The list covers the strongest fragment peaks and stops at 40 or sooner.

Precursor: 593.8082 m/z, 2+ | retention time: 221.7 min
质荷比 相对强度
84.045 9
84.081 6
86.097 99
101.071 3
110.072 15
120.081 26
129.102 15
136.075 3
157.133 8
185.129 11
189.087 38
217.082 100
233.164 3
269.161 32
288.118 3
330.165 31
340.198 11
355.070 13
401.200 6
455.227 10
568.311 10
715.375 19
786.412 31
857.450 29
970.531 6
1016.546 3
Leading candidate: SQ[+0.9840]LAAFLDAHL
Conf.: moderate, 70%
Also possible: SQ[+0.9840]LAAFLDAHI (very weak, 25%)
These differ only by I and L, which have the same mass.
Fragment matches for the first candidate:
- 86.097: immonium L/I
- 110.072: immonium H
- 120.081: immonium F
- 157.133: int LA-CO
- 185.129: int LA
- 189.087: a2+
- 217.082: b2+
- 269.161: y2+
- 330.165: b3+
- 340.198: y3+
- 401.200: b4+
- 455.227: y4+
- 568.311: y5+
- 715.375: y6+
- 786.412: y7+
- 857.450: y8+
- 970.531: y9+

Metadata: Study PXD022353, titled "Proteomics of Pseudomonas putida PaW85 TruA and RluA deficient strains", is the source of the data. Sample origin: Pseudomonas putida KT2440. Recorded for this sample: strain: PaW85 (KT2440 isogenic); material: whole cells; genotype: truA deletion; medium: M9 glucose + casamino acids; time: mid-log phase. enzyme=trypsin. The peptides were measured on LTQ Orbitrap XL.